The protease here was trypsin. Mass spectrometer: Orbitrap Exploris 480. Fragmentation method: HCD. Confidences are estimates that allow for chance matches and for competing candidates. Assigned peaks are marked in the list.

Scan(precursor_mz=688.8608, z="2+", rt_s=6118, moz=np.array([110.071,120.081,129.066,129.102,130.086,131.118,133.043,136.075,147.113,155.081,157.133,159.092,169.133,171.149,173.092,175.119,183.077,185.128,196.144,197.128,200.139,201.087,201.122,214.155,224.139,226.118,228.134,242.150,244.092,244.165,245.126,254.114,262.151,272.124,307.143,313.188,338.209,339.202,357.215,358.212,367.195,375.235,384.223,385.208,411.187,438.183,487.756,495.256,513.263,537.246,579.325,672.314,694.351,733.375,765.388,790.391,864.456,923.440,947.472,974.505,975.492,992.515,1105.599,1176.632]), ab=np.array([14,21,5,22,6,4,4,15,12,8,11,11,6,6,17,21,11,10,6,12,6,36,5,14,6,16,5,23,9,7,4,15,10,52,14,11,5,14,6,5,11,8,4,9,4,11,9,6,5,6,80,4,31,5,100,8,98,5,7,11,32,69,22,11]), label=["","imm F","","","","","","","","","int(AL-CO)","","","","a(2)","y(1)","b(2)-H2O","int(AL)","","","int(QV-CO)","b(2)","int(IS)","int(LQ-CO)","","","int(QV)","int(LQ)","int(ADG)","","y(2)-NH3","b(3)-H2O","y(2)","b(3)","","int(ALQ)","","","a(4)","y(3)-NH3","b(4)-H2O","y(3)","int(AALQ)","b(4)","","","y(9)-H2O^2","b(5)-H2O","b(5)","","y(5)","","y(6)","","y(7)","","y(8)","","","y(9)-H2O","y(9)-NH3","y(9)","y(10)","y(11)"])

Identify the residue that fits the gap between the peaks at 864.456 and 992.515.
They sit 128.059 apart, and that matches glutamine (Q) (residue mass 128.059).

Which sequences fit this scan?
  Q(+0.98)AALQVADGFISR | 99%

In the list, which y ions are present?
y1, y2, y3, y5, y6, y7, y8, y9, y10 and y11.

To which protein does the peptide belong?
Macrophage-capping protein (Capg, P24452), residues 311 to 323.

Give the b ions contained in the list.
b2, b3, b4 and b5.